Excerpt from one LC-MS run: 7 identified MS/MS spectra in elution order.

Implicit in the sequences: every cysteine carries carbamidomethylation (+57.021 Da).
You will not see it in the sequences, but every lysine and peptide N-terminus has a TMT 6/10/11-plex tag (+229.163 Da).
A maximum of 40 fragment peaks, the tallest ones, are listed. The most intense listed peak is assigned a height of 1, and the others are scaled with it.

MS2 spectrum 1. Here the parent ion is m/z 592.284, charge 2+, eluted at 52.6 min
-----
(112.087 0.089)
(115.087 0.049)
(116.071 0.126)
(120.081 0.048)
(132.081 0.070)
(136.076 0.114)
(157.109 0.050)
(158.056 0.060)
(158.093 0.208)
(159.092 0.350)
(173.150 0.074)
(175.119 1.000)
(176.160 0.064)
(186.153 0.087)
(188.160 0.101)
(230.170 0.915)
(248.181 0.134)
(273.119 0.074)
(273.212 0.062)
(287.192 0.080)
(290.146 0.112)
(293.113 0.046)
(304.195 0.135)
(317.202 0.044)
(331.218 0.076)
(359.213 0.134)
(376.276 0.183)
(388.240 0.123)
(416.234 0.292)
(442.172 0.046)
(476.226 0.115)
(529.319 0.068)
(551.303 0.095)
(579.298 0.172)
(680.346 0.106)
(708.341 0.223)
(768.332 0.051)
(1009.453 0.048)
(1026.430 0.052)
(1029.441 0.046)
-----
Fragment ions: {"y1": 175.119, "y2": 290.146, "y3": 476.226, "y5": 768.332, "b1": 287.192, "b2": 416.234, "b3": 579.298, "b4": 708.341, "b6": 1009.453, "y1-H2O": 157.109, "y1-NH3": 158.093, "y2-NH3": 273.119, "a2": 388.240, "a3": 551.303, "a4": 680.346, "internal EY": 293.113, "imm R-NH3": 112.087, "imm Y": 136.076, "imm W": 159.092, "cleaved tag": 230.170}
Hits:
1. GEYEWDR: 0.99
Molecular formula: C50[13C]4H75N12[15N]O17
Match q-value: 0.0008
Protein: Photosystem II reaction center Psb28 protein (EHUX00137_LOCUS2774, A0A7S3VYJ3)

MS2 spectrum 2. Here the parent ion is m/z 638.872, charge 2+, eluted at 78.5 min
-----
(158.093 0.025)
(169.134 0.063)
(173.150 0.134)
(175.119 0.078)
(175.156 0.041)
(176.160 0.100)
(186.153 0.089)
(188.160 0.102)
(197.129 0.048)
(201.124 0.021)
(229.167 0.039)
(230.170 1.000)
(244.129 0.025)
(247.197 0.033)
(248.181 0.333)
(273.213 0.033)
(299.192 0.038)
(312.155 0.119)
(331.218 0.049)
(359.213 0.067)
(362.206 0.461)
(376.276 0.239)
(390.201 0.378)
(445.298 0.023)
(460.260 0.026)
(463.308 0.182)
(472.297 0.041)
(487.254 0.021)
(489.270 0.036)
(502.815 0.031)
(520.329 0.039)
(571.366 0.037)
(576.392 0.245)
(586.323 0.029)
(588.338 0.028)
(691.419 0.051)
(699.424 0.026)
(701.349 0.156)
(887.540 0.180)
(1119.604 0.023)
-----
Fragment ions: {"y1": 376.276, "y2": 463.308, "y3": 576.392, "y4": 691.419, "y6": 887.540, "b1": 390.201, "b2": 487.254, "b3": 586.323, "b4": 701.349, "y2-H2O": 445.298, "a1": 362.206, "internal PV-CO": 169.134, "internal PV": 197.129, "internal IS": 201.124, "internal PVD": 312.155, "cleaved tag": 230.170}
Hits:
1. CPVDISK: 0.99
Molecular formula: C50[13C]8H99N11[15N]2O16S
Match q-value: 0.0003
Protein: Succinate--CoA ligase [ADP-forming] subunit beta, mitochondrial (EMIHUDRAFT_436533, R1C2C0)

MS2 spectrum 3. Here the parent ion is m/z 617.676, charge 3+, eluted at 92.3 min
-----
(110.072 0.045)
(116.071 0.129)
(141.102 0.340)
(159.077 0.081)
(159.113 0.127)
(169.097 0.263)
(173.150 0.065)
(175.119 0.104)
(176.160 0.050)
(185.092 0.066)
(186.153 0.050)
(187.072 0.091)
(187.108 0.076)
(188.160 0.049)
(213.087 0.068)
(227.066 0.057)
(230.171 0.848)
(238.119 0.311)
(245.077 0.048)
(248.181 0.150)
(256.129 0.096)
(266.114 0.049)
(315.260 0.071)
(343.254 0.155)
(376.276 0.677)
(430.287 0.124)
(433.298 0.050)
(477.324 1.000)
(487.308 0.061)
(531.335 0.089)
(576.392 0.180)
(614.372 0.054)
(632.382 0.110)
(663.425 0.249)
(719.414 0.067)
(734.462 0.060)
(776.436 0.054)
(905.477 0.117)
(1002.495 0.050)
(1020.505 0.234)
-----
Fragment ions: {"y1": 376.276, "y2": 477.324, "y3": 576.392, "y4": 663.425, "y5": 734.462, "b1": 343.254, "b2": 430.287, "b3": 531.335, "b4": 632.382, "b5": 719.414, "b6": 776.436, "b7": 905.477, "b8": 1020.505, "b4-H2O": 614.372, "b8-H2O": 1002.495, "a1": 315.260, "internal PA-CO": 141.102, "internal AS": 159.077, "internal SV-CO": 159.113, "internal PA": 169.097, "internal DP-CO": 185.092, "internal GE": 187.072, "internal SV": 187.108, "internal DP": 213.087, "internal ED-H2O": 227.066, "internal PAS-H2O": 238.119, "internal ED": 245.077, "internal PAS": 256.129, "cleaved tag": 230.171}
Hits:
1. LSTTSGEDPASVTK: 0.99
Molecular formula: C73[13C]8H137N17[15N]2O29
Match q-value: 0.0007

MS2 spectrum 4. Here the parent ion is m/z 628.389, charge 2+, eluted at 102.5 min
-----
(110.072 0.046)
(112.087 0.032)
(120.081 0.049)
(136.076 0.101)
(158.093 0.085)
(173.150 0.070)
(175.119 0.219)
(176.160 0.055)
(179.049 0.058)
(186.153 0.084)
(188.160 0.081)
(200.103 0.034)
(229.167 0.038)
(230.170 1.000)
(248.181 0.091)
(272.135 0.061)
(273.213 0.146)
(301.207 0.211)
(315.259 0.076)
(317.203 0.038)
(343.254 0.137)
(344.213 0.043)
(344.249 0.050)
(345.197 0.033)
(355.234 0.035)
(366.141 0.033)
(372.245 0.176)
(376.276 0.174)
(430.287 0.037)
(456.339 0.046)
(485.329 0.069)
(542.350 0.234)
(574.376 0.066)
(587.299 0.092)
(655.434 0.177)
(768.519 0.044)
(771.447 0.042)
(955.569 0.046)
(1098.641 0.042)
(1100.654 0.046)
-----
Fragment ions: {"y1": 175.119, "y7": 771.447, "y9": 955.569, "b1": 301.207, "b2": 372.245, "b3": 485.329, "b4": 542.350, "b5": 655.434, "b6": 768.519, "y1-NH3": 158.093, "y2-NH3": 272.135, "a1": 273.213, "a2": 344.249, "internal ALGI": 355.234, "imm R-NH3": 112.087, "cleaved tag": 230.170}
Hits:
1. AALGIIAQNR: 0.99
Molecular formula: C52[13C]4H99N16[15N]O15
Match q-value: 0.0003

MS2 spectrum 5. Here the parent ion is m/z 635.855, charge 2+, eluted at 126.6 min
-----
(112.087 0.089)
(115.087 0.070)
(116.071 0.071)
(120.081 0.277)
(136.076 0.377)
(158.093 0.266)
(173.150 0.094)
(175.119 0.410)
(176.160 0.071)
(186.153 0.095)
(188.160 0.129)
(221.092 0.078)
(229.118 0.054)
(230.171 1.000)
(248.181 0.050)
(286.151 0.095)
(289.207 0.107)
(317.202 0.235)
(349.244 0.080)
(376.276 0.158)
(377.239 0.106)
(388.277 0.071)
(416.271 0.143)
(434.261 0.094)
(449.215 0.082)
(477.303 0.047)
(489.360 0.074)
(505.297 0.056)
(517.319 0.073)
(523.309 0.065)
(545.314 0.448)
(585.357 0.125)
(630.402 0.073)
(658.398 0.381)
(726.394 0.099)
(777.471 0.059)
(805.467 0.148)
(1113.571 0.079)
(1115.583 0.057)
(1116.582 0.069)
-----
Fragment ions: {"y1": 175.119, "y6": 726.394, "b1": 317.202, "b2": 416.271, "b3": 545.314, "b4": 658.398, "b5": 805.467, "y1-NH3": 158.093, "y3-NH3": 286.151, "y4-NH3": 449.215, "a1": 289.207, "a2": 388.277, "a3": 517.319, "a4": 630.402, "a5": 777.471, "internal YG": 221.092, "internal VE": 229.118, "imm R-NH3": 112.087, "imm F": 120.081, "imm Y": 136.076, "cleaved tag": 230.171}
Hits:
1. SVELFYGAR: 0.99
Molecular formula: C56[13C]4H92N13[15N]O16
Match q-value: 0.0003

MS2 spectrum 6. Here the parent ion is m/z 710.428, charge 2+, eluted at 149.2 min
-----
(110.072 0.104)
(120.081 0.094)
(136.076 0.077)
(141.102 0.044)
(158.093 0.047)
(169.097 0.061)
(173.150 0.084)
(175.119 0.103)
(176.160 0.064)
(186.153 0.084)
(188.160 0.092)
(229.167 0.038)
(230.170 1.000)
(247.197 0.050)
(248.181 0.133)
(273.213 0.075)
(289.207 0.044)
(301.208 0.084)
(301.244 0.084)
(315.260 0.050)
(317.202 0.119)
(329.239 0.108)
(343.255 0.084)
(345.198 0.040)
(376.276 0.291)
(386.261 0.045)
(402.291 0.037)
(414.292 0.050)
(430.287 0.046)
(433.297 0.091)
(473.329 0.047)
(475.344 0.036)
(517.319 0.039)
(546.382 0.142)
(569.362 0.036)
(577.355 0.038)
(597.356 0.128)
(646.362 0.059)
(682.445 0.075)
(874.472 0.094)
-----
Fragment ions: {"y1": 376.276, "y2": 433.297, "y3": 546.382, "b1": 317.202, "b2": 430.287, "b3": 517.319, "b4": 646.362, "b6": 874.472, "a1": 289.207, "a2": 402.291, "cleaved tag": 230.170}
Hits:
1. SLSELDLGK: 0.99
Molecular formula: C57[13C]8H112N12[15N]2O20
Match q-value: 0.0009
Protein: Leucine-rich repeat-containing N-terminal plant-type domain-containing protein (EMIHUDRAFT_450290, R1CUY7)

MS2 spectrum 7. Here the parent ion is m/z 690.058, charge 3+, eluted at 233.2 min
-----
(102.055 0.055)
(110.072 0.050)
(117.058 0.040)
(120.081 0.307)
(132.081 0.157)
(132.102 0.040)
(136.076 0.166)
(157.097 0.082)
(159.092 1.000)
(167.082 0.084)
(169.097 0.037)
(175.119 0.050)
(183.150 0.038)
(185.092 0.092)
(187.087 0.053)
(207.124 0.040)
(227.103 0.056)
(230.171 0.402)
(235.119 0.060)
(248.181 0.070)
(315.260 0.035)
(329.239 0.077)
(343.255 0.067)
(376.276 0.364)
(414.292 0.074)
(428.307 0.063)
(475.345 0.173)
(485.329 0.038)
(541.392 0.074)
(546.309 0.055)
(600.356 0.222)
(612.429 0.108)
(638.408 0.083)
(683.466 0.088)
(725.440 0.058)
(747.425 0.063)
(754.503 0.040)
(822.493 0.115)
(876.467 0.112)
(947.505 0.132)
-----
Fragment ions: {"y1": 376.276, "y2": 475.345, "y3": 638.408, "y4": 725.440, "y5": 822.493, "b1": 343.255, "b2": 414.292, "b3": 485.329, "b4": 600.356, "b5": 747.425, "b6": 876.467, "b7": 947.505, "a1": 315.260, "internal PS-CO": 157.097, "internal PS-H2O": 167.082, "internal PS": 185.092, "imm E": 102.055, "imm F": 120.081, "imm Y": 136.076, "imm W": 159.092, "cleaved tag": 230.171}
Hits:
1. LAADFEAWLPSYVK: 0.99
Molecular formula: C94[13C]8H152N18[15N]2O25
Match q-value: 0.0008

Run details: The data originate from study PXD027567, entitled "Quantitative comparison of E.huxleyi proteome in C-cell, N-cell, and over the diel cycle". The sample is from Emiliania huxleyi. Proteins were subjected to digestion with trypsin. MS/MS on Q Exactive HF, fragmentation by HCD.